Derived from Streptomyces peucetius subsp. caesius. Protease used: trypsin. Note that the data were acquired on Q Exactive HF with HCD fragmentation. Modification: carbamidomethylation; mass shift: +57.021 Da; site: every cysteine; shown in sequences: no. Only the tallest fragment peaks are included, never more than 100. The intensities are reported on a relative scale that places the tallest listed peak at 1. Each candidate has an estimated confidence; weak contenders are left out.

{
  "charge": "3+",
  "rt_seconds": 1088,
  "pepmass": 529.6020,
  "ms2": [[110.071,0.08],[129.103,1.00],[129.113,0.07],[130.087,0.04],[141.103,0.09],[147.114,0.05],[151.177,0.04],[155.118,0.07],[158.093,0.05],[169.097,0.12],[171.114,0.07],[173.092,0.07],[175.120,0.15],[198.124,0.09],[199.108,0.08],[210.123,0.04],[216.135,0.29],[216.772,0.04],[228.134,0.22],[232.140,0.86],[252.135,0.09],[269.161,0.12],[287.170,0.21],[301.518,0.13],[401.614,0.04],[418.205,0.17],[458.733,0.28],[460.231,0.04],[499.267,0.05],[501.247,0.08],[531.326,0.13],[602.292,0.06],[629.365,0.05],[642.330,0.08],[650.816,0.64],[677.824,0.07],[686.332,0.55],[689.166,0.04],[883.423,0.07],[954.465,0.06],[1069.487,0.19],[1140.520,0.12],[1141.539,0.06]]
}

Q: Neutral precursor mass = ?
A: Taking the proton mass 1.00728 off the m/z and then multiplying by 3 gives 1585.784 Da.

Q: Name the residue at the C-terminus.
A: R = arginine.

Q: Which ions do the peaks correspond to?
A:
- 129.113: Imm-R
- 141.103: AP-28 internal
- 158.093: y1-17
- 169.097: AP internal
- 173.092: AT internal
- 175.120: y1
- 198.124: b2-18
- 199.108: b2-17
- 216.135: b2
- 228.134: b5^2+
- 232.140: y2
- 269.161: b3-18
- 287.170: b3
- 418.205: y4
- 458.733: y8^2+
- 602.292: y11^2+
- 650.816: y12^2+
- 677.824: y13-17^2+
- 686.332: y13^2+

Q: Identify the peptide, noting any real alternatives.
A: SKAPATDNRLDADGR
Chance of being right: 0.99
Close rivals: n/a

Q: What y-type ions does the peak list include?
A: y1, y2, y4, y8, y11, y12 and y13.

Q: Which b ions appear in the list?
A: b2, b3 and b5.

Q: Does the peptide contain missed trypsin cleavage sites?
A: Uncut after K2 and R9; total 2.

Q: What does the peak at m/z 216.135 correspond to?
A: m/z 216.135 corresponds to b2, i.e. the first 2 residues (SK), charge 1+.